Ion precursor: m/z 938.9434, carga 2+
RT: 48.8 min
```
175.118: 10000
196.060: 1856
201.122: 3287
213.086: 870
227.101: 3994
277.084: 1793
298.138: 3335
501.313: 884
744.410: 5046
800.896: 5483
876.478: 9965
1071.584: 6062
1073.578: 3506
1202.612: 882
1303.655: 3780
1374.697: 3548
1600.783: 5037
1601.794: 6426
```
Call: EM(+15.99)PEATESEIGWQVVR - 0.99
Monoisotopic mass: 1875.8673 Da; Mass error: +2.6 ppm; Intensity explained: 72%; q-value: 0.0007; Observed mass: 1875.872 Da
Peaks accounted for: [(175.118, "y1"), (213.086, "b2-CH4SO"), (227.101, "int PE"), (277.084, "b2"), (298.138, "int PEA"), (501.313, "y4"), (744.410, "y6"), (800.896, "y14++"), (1073.578, "y9"), (1202.612, "y10"), (1303.655, "y11"), (1374.697, "y12"), (1600.783, "y14"), (1601.794, "y14 isotope")]

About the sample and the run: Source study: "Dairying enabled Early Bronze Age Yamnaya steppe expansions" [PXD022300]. Proteolysis was carried out with trypsin. The spectra were recorded on Q Exactive HF.